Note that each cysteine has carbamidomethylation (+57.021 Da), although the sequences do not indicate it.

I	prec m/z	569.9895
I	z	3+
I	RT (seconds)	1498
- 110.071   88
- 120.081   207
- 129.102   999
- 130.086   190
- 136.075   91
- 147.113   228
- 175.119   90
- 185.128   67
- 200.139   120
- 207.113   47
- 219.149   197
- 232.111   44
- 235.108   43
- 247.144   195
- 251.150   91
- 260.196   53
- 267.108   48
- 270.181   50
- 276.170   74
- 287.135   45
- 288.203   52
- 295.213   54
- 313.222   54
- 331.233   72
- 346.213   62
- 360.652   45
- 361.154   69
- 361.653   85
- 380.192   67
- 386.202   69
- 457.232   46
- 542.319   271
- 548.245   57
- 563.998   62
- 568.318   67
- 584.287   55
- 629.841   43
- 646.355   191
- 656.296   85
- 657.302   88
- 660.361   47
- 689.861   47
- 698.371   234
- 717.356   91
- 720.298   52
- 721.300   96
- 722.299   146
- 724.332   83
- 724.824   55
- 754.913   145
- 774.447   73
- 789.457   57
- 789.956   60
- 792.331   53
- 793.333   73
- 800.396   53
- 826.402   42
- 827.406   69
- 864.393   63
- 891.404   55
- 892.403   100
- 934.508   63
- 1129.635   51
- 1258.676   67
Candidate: AKLHELNQKWEALK
Posterior probability: 0.99
Alternatives: none
Mods: none
Formula: C78H126N22O21
Calculated monoisotopic mass: 1706.9468 Da
Mass error: -0.1 ppm
Matched intensity: 44%
Cleavages seen: 9 of 13
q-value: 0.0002
Protein's organism: Homo sapiens
Neutral mass: 1706.947 Da
Identified fragments:
147.113,y1
260.196,y2
331.233,y3
646.355,y5
774.447,y6
1129.635,y9
1258.676,y10
629.841,y10 2+
698.371,y11 2+
754.913,y12 2+
200.139,b2
313.222,b3
934.508,b8
129.102,y1-H2O
130.086,y1-NH3
689.861,y11-NH3 2+
295.213,b3-H2O
380.192,internal LHE
110.071,imm(H)

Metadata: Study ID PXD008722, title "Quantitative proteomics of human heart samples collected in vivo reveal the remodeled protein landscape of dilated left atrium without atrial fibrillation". Sample: Homo sapiens. The sample: material: right atrium biopsy; clinical group: mitral valve regurgitation; fraction: 1. The peptides come from proteins digested with trypsin. Fragment spectra were generated by HCD and measured on Q Exactive.